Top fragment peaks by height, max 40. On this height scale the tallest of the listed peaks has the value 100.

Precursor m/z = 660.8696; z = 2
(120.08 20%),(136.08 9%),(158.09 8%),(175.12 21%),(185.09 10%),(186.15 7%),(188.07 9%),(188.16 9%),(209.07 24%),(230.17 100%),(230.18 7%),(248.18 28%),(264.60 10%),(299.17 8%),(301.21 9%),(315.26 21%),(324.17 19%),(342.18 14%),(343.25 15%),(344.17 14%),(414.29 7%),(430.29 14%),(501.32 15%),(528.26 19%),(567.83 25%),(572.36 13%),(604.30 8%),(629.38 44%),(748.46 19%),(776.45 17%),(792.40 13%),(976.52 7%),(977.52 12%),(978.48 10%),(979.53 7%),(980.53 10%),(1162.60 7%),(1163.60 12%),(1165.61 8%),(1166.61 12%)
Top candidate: (+229.16)-ISAAGFPSRW
ID confidence: 99%
Other possibilities: none close
Mods: a TMT 6/10/11-plex tag on the N-terminus
Theoretical neutral mass: 1319.7189 Da
Precursor mass error: +4.3 ppm
Share of listed intensity explained: 50%
Backbone bonds with an ion: 6 of 9
Protein: Unconventional myosin-Va (Myo5a, Q99104)
Residues: 692-701
Taxon: Mus musculus
Neutral mass: 1319.725 Da
Specificity: one end was not made by the enzyme
Order not fixed by the main ion series: P7-W10
Interpreted peaks:
978.48  y9
343.25  b1
430.29  b2
501.32  b3
572.36  b4
629.38  b5
776.45  b6
344.17  y2-NH3
528.26  y4-NH3
315.26  a1
748.46  a6
120.08  imm. F
230.17  whole tag

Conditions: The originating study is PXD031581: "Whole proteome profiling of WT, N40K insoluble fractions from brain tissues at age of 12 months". The biological material was derived from Mus musculus. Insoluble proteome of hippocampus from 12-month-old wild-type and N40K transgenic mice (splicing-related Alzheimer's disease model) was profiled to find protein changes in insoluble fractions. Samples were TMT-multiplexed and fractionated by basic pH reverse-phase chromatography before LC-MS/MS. Sample conditions: run type: fraction series; material: hippocampus; time: 12 months of age; extract: RIPA-insoluble fraction (8 M urea, 2% SDS); tmt mix: wild type and N40K transgenic; fraction: 25. The proteins were cleaved with trypsin. The mass spectrometer used was Q Exactive HF, with HCD as the fragmentation method.